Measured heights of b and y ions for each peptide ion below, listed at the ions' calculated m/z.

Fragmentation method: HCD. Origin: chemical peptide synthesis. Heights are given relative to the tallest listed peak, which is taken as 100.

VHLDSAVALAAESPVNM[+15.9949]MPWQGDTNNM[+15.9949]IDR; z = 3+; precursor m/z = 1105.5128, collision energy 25
175.119 (7) y1 / 237.135 (13) b2 / 489.274 (7) b10(2+) / 590.257 (7) y10(2+) / 623.315 (13) b6 /
664.308 (7) y5 / 722.383 (27) b7 / 731.823 (100) y12(2+) / 793.420 (20) b8 / 797.343 (7) y13(2+) /
861.430 (27) b17(2+) / 906.504 (40) b9 / 926.950 (7) b18(2+) / 977.541 (47) b10 / 994.426 (7) y8 /
1025.943 (27) y17(2+) / 1048.579 (20) b11 / 1051.447 (47) y9 / 1069.459 (7) y18(2+) / 1177.621 (27) b12 /
1179.506 (13) y10 / 1264.653 (33) b13 / 1365.585 (7) y11 / 1460.774 (13) b15 / 1462.638 (67) y12 /
1593.678 (7) y13 / 1852.893 (13) b18

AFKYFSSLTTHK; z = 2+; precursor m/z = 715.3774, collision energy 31
147.113 (15) y1 / 219.113 (9) b2 / 284.172 (27) y2 / 347.208 (14) b3 / 385.219 (16) y3 /
486.267 (16) y4 / 510.271 (47) b4 / 542.277 (6) y9(2+) / 599.351 (7) y5 / 606.325 (57) y10(2+) /
642.325 (8) b11(2+) / 657.340 (11) b5 / 679.859 (10) y11(2+) / 686.383 (18) y6 / 744.372 (3) b6 /
773.415 (47) y7 / 920.484 (86) y8 / 944.488 (1) b8 / 1045.535 (2) b9 / 1083.547 (100) y9 /
1146.583 (2) b10 / 1211.642 (15) y10

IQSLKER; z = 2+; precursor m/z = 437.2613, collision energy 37
175.119 (60) y1 / 242.150 (9) b2 / 304.162 (15) y2 / 316.690 (5) y5(2+) / 329.182 (2) b3 /
432.257 (17) y3 / 545.341 (14) y4 / 632.373 (100) y5 / 760.431 (34) y6

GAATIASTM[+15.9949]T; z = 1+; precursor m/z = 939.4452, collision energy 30
129.066 (6) b2 / 200.103 (21) b3 / 267.101 (100) y2 / 301.151 (81) b4 / 368.149 (73) y3 /
414.235 (52) b5 / 455.181 (40) y4 / 485.272 (44) b6 / 526.218 (56) y5 / 572.304 (15) b7 /
639.302 (21) y6 / 673.352 (10) b8 / 740.349 (6) y7 / 820.387 (10) b9

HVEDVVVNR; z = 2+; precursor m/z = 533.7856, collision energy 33
175.119 (7) y1 / 237.135 (47) b2 / 289.162 (2) y2 / 366.177 (3) b3 / 388.230 (4) y3 /
481.204 (7) b4 / 487.299 (8) y4 / 580.273 (5) b5 / 586.367 (25) y5 / 679.341 (4) b6 /
701.394 (18) y6 / 778.409 (1) b7 / 830.437 (100) y7 / 929.505 (45) y8

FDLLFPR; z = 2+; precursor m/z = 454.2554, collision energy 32
175.119 (57) y1 / 263.103 (75) b2 / 272.172 (39) y2 / 376.187 (23) b3 / 419.240 (94) y3 /
532.324 (98) y4 / 645.408 (100) y5 / 760.435 (90) y6

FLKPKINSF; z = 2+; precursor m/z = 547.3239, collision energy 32
166.086 (16) y1 / 253.118 (14) y2 / 261.160 (13) b2 / 417.248 (22) y7(2+) / 473.790 (4) y8(2+) /
608.340 (6) y5 / 705.393 (100) y6 / 833.488 (51) y7 / 946.572 (5) y8

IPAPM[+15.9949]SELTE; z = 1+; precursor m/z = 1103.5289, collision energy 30
211.144 (13) b2 / 526.269 (18) b5 / 742.344 (57) b7 / 822.355 (100) y7 / 855.428 (25) b8 /
990.445 (25) y9

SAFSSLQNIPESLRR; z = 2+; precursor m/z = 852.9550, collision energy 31
159.076 (16) b2 / 175.119 (100) y1 / 306.145 (21) b3 / 331.220 (21) y2 / 393.177 (16) b4 /
480.209 (11) b5 / 531.336 (53) y4 / 556.812 (26) y9(2+) / 593.293 (11) b6 / 613.354 (5) y10(2+) /
656.870 (32) y11(2+) / 660.379 (16) y5 / 700.386 (26) y12(2+) / 721.352 (11) b7 / 757.432 (79) y6 /
773.920 (37) y13(2+) / 809.439 (21) y14(2+) / 835.394 (58) b8 / 948.479 (58) b9 / 984.559 (47) y8 /
1112.617 (37) y9 / 1174.574 (5) b11 / 1225.701 (37) y10 / 1312.733 (5) y11 / 1530.791 (42) b14

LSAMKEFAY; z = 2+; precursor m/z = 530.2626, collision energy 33
182.081 (100) y1 / 201.123 (47) b2 / 253.118 (22) y2 / 272.160 (10) b3 / 400.187 (3) y3 /
403.201 (5) b4 / 531.296 (3) b5 / 657.324 (35) y5 / 660.339 (17) b6 / 788.365 (24) y6 /
807.407 (18) b7 / 859.402 (42) y7 / 878.444 (19) b8 / 946.434 (48) y8

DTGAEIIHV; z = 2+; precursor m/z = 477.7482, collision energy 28
118.086 (5) y1 / 217.082 (64) b2 / 255.145 (66) y2 / 274.103 (13) b3 / 341.200 (2) y6(2+) /
345.140 (11) b4 / 368.229 (27) y3 / 369.711 (2) y7(2+) / 419.209 (1) b8(2+) / 420.235 (10) y8(2+) /
474.183 (5) b5 / 481.313 (23) y4 / 587.267 (2) b6 / 610.356 (36) y5 / 681.393 (17) y6 /
738.414 (100) y7

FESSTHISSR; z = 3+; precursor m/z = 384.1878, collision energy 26
175.119 (16) y1 / 262.151 (4) y2 / 277.118 (14) b2 / 300.167 (33) y5(2+) / 349.183 (37) y3 /
350.690 (20) y6(2+) / 394.206 (12) y7(2+) / 437.723 (100) y8(2+) / 462.267 (43) y4 / 502.244 (46) y9(2+) /
599.326 (21) y5 / 700.374 (8) y6 / 787.406 (2) y7

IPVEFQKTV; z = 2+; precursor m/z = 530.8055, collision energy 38
118.086 (25) y1 / 211.144 (76) b2 / 219.134 (100) y2 / 310.213 (12) b3 / 347.229 (99) y3 /
439.255 (31) b4 / 472.266 (4) b8(2+) / 474.263 (40) y8(2+) / 475.287 (25) y4 / 586.324 (12) b5 /
622.356 (33) y5 / 714.382 (7) b6 / 751.398 (47) y6 / 842.477 (3) b7 / 850.467 (28) y7 /
947.520 (13) y8